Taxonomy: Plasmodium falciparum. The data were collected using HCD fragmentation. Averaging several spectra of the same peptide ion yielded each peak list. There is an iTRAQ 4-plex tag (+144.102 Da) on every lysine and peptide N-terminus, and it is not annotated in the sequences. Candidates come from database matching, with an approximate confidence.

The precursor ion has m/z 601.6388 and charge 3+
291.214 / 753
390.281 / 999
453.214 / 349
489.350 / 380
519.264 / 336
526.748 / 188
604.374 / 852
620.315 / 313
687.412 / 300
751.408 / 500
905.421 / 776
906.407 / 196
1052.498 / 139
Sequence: NM[Oxidation]ITGNNFM[Oxidation]DVVK
ID confidence: 0.99
Next best: none
Calculated mass: 1801.8946 Da
Bond coverage: 8 of 12
Source protein: Merozoite surface protein 9 (MSP9, Q8I5D2)
Location: 299-311
Species: Plasmodium falciparum
Residues the ladder does not order: N1-I3, G5-N7
Fragment matches:
390.281: y2
604.374: y4
905.421: b7
291.214: y1
751.408: y5
489.350: y3
519.264: b3
620.315: b4
687.412: y5-CH4SO
1052.498: b8